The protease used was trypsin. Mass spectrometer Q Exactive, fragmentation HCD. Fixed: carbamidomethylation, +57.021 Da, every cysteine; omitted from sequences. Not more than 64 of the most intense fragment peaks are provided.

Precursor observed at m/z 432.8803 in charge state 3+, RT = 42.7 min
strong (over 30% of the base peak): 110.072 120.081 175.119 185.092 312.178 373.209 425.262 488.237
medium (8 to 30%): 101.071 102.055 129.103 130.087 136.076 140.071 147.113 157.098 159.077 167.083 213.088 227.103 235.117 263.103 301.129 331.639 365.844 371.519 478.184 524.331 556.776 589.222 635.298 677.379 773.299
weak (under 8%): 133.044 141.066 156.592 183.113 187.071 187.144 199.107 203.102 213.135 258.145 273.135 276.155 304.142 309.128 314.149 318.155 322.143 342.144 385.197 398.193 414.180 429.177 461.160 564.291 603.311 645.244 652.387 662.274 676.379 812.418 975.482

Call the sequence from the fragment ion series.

At charge 3+, a precursor m/z of 432.8803 gives a neutral mass of 1295.619 Da.

y series | from C-terminus | start H2O + H+ (19.018):
y1 175.119: +156.101 = R
y2 312.178: +137.059 = H
y3 425.262: +113.084 = L/I
y4 524.331: +99.069 = V
y5 652.387: +128.056 = Q
y6 812.418: +160.031 = C(+57.02)
y7 975.482: +163.064 = Y
MH+ - last y ion: 321.14 = a gap, not read here

b series, N-terminal residue first, counted from a proton (1.007):
b2 185.092: +184.085 = a gap that could be P + S
b? 645.244: +460.152 = a gap, not read here
b? 773.299: +128.055 = Q

From b 185.092, y 975.482 and the neutral mass: 137.06 = H

Reading, N- to C-terminus: [gap 184.085]HYCQVLHR (unresolved stretches are given as masses). L is written for L/I.

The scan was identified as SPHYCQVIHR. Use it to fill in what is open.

Gap 184.085 -> SP (184.085)
The whole peptide comes to 1295.619 Da, against 1295.619 measured.

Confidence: 99%
Marked peaks: 101.07 = Q immonium, 110.07 = H immonium, 133.04 = C(cam) immonium, 136.08 = Y immonium, 156.59 = y2++, 157.10 = a2, 167.08 = b2-H2O, 175.12 = y1, 185.09 = b2, 213.14 = y3++, 235.12 = PH internal, 273.14 = HY-CO internal, 301.13 = HY internal, 304.14 = b3-H2O, 312.18 = y2, 371.52 = y8+++, 425.26 = y3, 461.16 = HYC internal, 524.33 = y4, 556.78 = y8++, 589.22 = HYCQ internal, 645.24 = b5, 652.39 = y5, 773.30 = b6, 812.42 = y6, 975.48 = y7